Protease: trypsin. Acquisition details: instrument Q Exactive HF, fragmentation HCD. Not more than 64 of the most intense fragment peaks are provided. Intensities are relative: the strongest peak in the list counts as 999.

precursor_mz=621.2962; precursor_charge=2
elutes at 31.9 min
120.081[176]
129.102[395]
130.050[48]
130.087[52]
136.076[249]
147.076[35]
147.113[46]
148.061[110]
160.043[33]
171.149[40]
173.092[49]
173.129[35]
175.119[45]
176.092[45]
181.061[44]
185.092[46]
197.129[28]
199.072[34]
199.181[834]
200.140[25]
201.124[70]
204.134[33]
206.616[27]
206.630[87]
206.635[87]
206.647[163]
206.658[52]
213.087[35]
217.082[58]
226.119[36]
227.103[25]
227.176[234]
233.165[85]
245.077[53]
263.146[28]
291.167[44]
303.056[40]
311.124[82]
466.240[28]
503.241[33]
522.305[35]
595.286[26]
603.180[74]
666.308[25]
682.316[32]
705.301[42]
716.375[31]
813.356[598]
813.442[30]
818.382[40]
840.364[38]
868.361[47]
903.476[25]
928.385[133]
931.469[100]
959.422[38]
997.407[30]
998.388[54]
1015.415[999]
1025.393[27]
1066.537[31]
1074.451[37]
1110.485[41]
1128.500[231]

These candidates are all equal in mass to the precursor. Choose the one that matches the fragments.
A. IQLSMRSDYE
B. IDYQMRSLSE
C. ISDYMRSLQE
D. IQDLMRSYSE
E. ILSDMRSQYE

E fits best.

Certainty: confident, 99%
Interpreted peaks: 148.061 is y1, 311.124 is y2, 682.316 is y5, 813.356 is y6, 928.385 is y7, 1015.415 is y8, 1128.500 is y9, 227.176 is b2, 716.375 is b6, 931.469 is b8, 466.240 is b8^2, 130.050 is y1-H2O, 997.407 is y8-H2O, 998.388 is y8-NH3, 1110.485 is y9-H2O, 199.181 is a2, 903.476 is a8, 173.129 is internal-LS-CO, 201.124 is internal-LS, 503.241 is internal-MRSQ, 136.076 is immonium Y